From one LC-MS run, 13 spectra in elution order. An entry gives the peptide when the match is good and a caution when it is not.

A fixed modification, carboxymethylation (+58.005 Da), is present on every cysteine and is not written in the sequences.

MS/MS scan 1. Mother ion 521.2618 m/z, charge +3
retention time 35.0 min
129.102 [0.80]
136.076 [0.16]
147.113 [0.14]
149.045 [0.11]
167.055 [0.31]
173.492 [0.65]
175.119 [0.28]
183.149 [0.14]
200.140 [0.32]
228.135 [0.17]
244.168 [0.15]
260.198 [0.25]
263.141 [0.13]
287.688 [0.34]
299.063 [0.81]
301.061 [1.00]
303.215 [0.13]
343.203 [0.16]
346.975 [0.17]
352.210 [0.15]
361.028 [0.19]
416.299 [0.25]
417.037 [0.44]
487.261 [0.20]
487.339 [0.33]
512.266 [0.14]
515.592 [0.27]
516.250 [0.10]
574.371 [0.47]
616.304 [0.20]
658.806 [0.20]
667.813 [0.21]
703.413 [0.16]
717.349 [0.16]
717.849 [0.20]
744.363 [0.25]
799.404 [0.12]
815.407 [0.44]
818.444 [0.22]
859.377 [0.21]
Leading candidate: KVEEEEDESALKR (99%)
Error: +0.3 ppm
Protein match: DNA replication licensing factor MCM6 (MCM6, Q14566)
Peak identities: y1 (175.119), y2 (303.215), y3 (416.299), y4 (487.339), y4++ (244.168), y5 (574.371), y5++ (287.688), y6 (703.413), y6++ (352.210), y7 (818.444), y11++ (667.813), y12++ (717.349), b7 (859.377), y3-NH3++ (200.140), y6-H2O++ (343.203), y11-H2O++ (658.806), precursor-NH3+++ (515.592), y12++ M+1 (717.849)
Likely also present: NLAQEPSQR (2+), giving b2 (228.135), y4 (487.261), y5 (616.304), y6 (744.363), y7 (815.407)

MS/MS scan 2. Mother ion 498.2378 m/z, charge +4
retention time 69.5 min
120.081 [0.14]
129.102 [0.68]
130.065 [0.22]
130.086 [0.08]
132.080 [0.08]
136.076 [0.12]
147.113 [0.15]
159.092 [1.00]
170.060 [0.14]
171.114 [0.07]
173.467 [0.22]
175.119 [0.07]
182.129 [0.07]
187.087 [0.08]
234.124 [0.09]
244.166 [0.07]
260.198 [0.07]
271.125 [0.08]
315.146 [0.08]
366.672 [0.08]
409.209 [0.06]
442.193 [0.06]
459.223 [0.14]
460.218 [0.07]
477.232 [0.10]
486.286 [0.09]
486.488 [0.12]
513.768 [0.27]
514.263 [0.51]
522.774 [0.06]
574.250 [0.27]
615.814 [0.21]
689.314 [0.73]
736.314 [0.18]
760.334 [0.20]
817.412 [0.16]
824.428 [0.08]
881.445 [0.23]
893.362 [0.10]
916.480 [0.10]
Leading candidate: KTNDDWWQVKPDENSK (99%)
Error: -0.4 ppm
Protein match: Rho GTPase-activating protein 12 (ARHGAP12, Q8IWW6)
Peak identities: y1 (147.113), y4 (477.232), y6 (689.314), y7 (817.412), y7++ (409.209), y8 (916.480), y9++ (522.774), y10++ (615.814), b4 (459.223), b5 (574.250), b6 (760.334), y1-H2O (129.102), y1-NH3 (130.086), y9-H2O++ (513.768), y9-NH3++ (514.263), b4-NH3 (442.193), WQ internal (315.146), imm. W (159.092)

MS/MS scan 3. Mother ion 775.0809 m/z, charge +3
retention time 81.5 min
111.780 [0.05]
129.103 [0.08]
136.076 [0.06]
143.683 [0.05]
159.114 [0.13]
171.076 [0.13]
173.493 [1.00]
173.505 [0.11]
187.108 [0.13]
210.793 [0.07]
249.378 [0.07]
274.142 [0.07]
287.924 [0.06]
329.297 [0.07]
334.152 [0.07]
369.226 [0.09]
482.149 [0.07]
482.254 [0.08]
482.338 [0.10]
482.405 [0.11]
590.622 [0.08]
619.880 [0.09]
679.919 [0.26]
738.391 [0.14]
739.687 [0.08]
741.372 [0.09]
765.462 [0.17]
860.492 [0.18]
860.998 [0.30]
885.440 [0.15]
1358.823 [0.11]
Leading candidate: SVSSENPTYPSAPLKPVTVPPR (90%)
Error: -0.5 ppm
Protein match: SH3 domain-containing protein 19 (SH3D19, Q5HYK7)
Peak identities: y3 (369.226), y7 (765.462), y13 (1358.823), y13++ (679.919), y16++ (860.492), b2 (187.108), b3 (274.142), a2 (159.114), imm. Y (136.076), y16++ M+1 (860.998)

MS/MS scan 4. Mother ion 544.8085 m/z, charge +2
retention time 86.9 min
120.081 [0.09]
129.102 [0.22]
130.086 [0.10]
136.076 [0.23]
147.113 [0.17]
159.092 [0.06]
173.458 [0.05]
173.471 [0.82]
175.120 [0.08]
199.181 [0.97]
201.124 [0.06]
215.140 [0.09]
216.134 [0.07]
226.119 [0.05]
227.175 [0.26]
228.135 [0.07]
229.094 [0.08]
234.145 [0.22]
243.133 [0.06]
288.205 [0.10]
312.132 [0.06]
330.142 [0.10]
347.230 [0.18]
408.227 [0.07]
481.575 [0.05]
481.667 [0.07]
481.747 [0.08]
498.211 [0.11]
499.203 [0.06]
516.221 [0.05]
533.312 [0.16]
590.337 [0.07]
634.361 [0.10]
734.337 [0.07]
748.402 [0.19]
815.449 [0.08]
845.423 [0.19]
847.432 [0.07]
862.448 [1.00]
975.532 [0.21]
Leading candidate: LLNNTWLSK (99%)
Error: -0.1 ppm
Protein match: Synaptojanin-2 (SYNJ2, O15056)
Peak identities: y1 (147.113), y2 (234.145), y3 (347.230), y4 (533.312), y5 (634.361), y6 (748.402), y7 (862.448), y8 (975.532), b2 (227.175), y1-H2O (129.102), y1-NH3 (130.086), y2-H2O (216.134), y7-NH3 (845.423), a2 (199.181), LS internal (201.124), LN internal (228.135), NN internal (229.094), NNT-H2O internal (312.132), NNT internal (330.142), NNTW internal (516.221), imm. W (159.092)

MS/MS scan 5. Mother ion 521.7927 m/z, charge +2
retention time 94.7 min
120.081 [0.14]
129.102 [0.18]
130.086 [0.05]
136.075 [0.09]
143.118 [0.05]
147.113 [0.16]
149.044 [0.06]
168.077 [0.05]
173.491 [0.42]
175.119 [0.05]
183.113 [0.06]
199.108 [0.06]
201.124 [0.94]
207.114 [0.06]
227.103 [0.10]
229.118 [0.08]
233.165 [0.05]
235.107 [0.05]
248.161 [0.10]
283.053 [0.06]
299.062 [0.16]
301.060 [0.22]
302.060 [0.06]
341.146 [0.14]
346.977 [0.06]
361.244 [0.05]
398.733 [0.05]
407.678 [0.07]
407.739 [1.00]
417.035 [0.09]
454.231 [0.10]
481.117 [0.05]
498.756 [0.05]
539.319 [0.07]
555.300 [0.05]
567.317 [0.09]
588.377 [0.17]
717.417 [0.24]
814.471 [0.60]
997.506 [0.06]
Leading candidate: DLPENLLTK (99%)
Error: +0.2 ppm
Protein match: RalA-binding protein 1 (RALBP1, Q15311)
Peak identities: y1 (147.113), y2 (248.161), y3 (361.244), y5 (588.377), y6 (717.417), y7 (814.471), y7++ (407.739), b2 (229.118), y1-H2O (129.102), y1-NH3 (130.086), y7-H2O++ (398.733), a2 (201.124), PE-CO internal (199.108), PE internal (227.103), PEN internal (341.146), LPEN internal (454.231), PENLL internal (567.317)

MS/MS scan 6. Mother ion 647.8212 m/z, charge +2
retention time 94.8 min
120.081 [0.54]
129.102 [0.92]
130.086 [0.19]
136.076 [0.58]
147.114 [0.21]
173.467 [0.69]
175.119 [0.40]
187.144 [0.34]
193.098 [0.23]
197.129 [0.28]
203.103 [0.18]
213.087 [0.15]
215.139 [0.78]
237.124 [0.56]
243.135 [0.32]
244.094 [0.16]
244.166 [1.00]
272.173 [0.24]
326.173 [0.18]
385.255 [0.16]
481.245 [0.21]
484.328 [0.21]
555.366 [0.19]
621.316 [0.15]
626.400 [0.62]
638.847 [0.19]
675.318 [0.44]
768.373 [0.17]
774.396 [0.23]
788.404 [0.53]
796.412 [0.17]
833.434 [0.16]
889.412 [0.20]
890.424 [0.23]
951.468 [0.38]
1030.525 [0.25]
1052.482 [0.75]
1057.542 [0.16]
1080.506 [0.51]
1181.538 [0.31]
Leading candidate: ITEYLCEPLR (99%)
Error: +0.3 ppm
Peak identities: y1 (175.119), y3 (385.255), y5 (675.318), y6 (788.404), y7 (951.468), y8 (1080.506), y9 (1181.538), b2 (215.139), b2-H2O (197.129), b3-H2O (326.173), a2 (187.144), imm. Y (136.076)

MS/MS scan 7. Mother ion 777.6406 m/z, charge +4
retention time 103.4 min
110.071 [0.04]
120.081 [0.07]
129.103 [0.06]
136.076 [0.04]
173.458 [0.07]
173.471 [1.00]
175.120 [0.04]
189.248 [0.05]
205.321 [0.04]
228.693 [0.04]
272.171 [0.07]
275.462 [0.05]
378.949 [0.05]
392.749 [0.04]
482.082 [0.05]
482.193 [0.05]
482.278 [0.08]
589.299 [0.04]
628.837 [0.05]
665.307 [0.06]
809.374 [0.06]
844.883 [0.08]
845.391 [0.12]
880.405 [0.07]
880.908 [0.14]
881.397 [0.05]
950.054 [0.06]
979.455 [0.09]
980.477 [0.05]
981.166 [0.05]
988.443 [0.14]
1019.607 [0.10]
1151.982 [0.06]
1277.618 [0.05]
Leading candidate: APVIRPGGTLGLSEAADSDAHLFQDSTEPR (90%)
Error: +0.4 ppm
Protein match: 182 kDa tankyrase-1-binding protein (TNKS1BP1, Q9C0C2)
Peak identities: y1 (175.120), y2 (272.171), y5 (589.299), y8 (979.455), y14++ (809.374), y15++ (844.883), y16++ (880.405), y18++ (988.443), b11 (1019.607), imm. H (110.071), imm. F (120.081), y15++ M+1 (845.391)

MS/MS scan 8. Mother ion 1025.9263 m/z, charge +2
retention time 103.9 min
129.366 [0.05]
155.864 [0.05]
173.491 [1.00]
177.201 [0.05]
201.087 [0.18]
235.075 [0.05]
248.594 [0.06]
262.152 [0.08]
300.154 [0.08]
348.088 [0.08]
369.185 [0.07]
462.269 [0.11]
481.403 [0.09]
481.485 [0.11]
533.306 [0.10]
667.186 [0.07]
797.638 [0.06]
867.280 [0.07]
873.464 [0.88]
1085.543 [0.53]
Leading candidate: AEVCADCSAPDPGWASISR (90%)
Error: -1.3 ppm
Protein match: ARF GTPase-activating protein GIT1 (GIT1, Q9Y2X7)
Peak identities: y2 (262.152), y4 (462.269), y5 (533.306), y8 (873.464), y10 (1085.543), b2 (201.087), b3 (300.154), CAD internal (348.088)

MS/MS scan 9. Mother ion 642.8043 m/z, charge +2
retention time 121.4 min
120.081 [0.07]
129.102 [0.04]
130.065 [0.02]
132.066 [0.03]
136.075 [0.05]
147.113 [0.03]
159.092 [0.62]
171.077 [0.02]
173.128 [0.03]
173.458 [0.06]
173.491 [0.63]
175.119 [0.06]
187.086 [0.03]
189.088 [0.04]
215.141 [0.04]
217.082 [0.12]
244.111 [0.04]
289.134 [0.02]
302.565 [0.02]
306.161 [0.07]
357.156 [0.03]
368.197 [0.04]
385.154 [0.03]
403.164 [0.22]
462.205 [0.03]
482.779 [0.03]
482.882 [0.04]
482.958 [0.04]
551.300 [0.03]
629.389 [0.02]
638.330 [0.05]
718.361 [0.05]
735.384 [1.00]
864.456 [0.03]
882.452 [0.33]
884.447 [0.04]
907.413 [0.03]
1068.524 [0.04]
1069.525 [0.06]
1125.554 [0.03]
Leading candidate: ESWPSVFYNR (80%); alternatively anything else (20%)
Peak identities: y1 (175.119), y7 (882.452), y8 (1068.524), b2 (217.082), b3 (403.164), b3-H2O (385.154), a2 (189.088), imm. F (120.081), imm. Y (136.075), imm. W (159.092)

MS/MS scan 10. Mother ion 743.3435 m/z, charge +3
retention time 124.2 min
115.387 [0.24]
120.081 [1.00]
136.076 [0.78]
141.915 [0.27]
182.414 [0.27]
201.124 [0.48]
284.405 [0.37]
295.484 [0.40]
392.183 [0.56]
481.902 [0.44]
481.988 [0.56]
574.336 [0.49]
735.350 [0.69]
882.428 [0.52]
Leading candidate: VYEVVNEDPETAFCTLANR (60%); alternatively anything else (40%)
Peak identities: y5 (574.336), y6 (735.350), y7 (882.428), b3 (392.183), imm. F (120.081), imm. Y (136.076)

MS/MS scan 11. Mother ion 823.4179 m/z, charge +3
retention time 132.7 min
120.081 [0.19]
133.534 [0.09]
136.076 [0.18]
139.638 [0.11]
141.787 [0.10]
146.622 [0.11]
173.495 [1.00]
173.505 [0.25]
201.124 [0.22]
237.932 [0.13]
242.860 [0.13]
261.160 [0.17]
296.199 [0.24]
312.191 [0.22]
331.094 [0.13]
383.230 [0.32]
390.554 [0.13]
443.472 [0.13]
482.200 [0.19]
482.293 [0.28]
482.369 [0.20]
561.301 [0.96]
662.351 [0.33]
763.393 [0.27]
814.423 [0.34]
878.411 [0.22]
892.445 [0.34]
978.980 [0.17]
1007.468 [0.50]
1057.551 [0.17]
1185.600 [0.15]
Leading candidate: LSISLPSYESLTGLDETTPTSTR (90%)
Error: -0.4 ppm
Protein match: Transmembrane protein 51 (TMEM51, Q9NW97)
Peak identities: y5 (561.301), y6 (662.351), y7 (763.393), y8 (892.445), y9 (1007.468), b2 (201.124), b3-H2O (296.199), b4-H2O (383.230), imm. Y (136.076)

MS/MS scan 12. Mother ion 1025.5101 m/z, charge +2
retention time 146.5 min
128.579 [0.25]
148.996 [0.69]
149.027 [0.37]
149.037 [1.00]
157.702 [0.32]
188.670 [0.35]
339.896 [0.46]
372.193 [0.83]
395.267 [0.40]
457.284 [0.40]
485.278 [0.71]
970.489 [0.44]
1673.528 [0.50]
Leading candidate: [-17.0265]-QFLLLENEIQEEYDRK (60%); alternatively anything else (40%)
Peak identities: b3 (372.193), b4 (485.278), b8 (970.489), a4 (457.284)

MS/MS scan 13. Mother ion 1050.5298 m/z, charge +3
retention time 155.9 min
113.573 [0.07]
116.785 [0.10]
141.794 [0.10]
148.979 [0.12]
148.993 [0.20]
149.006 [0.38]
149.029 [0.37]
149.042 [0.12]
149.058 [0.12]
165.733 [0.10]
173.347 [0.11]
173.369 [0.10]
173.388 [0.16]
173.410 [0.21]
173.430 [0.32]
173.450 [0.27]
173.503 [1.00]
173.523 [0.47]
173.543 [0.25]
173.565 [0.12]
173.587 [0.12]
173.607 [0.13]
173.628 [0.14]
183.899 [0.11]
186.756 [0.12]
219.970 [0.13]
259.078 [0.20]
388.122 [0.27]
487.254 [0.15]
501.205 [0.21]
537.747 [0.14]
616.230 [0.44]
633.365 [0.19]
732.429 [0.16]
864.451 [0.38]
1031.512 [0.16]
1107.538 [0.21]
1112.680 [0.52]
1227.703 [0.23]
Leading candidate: VAM[+15.9949]NVYELSSAAGLPCEIDPALVVALSSQK (60%); alternatively anything else (40%)
Peak identities: y6 (633.365), y7 (732.429), y11 (1112.680), y12 (1227.703), y16++ (864.451)

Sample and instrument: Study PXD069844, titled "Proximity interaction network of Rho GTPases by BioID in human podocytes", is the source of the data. Material from Homo sapiens was analysed. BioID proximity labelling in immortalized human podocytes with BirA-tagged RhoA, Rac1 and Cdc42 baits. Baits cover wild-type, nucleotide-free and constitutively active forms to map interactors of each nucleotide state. Experimental condition: material: immortalized podocytes, streptavidin pulldown; treatment: BioID bait Rac1; genotype: nucleotide-free mutant. Protease used: trypsin. Note that the instrument was Orbitrap Fusion.